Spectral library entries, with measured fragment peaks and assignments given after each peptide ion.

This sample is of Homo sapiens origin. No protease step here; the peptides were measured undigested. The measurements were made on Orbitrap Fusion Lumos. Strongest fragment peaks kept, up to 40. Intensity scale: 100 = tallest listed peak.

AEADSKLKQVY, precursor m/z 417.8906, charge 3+
110.071 13
120.081 14
129.102 41
136.076 26 "imm(Y)"
155.081 26
165.054 17
173.092 83 "a2"
182.081 41 "y1"
195.076 15
201.087 49 "b2"
241.081 18
389.252 41
444.767 24
453.773 35
489.291 100
525.769 22
544.807 22
566.802 19
650.388 14 "y5"
684.440 28
702.330 13
711.446 14
753.426 15
771.434 17
777.497 13
842.507 23
864.456 16
865.511 29 "y7"
870.504 28
882.466 23
892.523 18
903.465 14
926.448 19
953.542 16
980.539 22 "y8"
1051.580 26 "y9"
1162.613 14 "y10-H2O"
1179.571 24
1197.611 16
1249.663 19
Match confidence: high, 99%

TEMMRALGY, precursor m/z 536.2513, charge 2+
136.076 7 "imm(Y)"
159.091 7
165.054 5
182.081 19 "y1"
185.092 3
189.086 3
193.097 4
203.102 27 "a2"
205.097 3
215.139 3
217.081 3
231.097 27 "b2"
239.103 12 "y2"
281.050 8
295.164 3
299.061 45
333.102 4
359.027 6
375.132 6
415.035 18
503.106 12
579.324 7 "y5"
649.278 3 "b5"
660.332 3
664.341 9
667.336 3
710.364 23 "y6"
720.314 6 "b6"
777.424 15
805.406 11 "a7"
833.398 20 "b7"
841.404 100 "y7"
856.428 4
868.410 3
869.399 6
890.421 12 "b8"
890.509 6
970.446 10 "y8"
1053.482 6
1070.591 15
Match confidence: high, 99%